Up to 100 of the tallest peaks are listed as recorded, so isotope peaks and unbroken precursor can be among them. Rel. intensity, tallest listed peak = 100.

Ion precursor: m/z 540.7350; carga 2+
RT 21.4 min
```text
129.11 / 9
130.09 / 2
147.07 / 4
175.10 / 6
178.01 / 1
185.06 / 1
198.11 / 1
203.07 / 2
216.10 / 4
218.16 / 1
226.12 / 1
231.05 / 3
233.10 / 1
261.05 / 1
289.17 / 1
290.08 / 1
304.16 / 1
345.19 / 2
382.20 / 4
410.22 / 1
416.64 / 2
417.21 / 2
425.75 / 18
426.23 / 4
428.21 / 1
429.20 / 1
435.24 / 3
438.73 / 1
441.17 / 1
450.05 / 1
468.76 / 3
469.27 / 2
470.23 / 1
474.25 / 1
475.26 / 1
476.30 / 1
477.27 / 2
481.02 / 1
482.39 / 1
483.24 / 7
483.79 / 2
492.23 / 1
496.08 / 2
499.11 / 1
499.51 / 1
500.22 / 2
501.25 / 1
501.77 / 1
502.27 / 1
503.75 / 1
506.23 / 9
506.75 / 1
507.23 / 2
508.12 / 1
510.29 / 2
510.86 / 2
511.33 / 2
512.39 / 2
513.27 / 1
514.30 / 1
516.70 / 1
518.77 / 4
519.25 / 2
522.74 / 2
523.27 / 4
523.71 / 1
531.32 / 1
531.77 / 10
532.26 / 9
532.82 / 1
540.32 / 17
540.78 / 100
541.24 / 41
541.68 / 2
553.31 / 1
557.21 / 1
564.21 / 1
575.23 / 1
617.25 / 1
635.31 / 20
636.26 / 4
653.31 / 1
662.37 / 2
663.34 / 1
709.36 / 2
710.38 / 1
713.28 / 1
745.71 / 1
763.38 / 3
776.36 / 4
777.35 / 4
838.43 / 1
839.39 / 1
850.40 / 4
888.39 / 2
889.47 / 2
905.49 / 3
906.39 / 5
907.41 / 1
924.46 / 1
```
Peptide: DDSKEAMER (99%)
Modifications: none
Molecular formula: C41H69N13O19S
Calculated monoisotopic mass: 1079.4553 Da
Precursor mass error: +0.1 ppm
Intensity explained: 28%
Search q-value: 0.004
Taxon: Homo sapiens
Observed mass: 1079.455 Da
Peptide ends: one end was not made by the enzyme
Order not shown by the fragments: none
What each peak is: 175.10 -> y1 +R | 304.16 -> y2 +E | 435.24 -> y3 +M | 506.23 -> y4 +A | 635.31 -> y5 +E | 763.38 -> y6 +K | 382.20 -> y6^2 | 850.40 -> y7 +S | 425.75 -> y7^2 | 483.24 -> y8^2 +D | 231.05 -> b2 +DD | 575.23 -> b5 +SKE | 777.35 -> b7 +AM | 906.39 -> b8 +E | 617.25 -> y5-18 | 428.21 -> b4-18 | 557.21 -> b5-18 | 888.39 -> b8-18 | 203.07 -> a2 | 531.77 -> prec-18^2 | 636.26 -> y5 M+1 | 889.47 -> b8-18 M+1 | 907.41 -> b8 M+1

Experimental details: The sample is from Homo sapiens. Digestion enzyme: trypsin. Fragmentation by HCD; spectra measured on Orbitrap Fusion Lumos. MS2 resolution: low (0.5 m/z tolerance).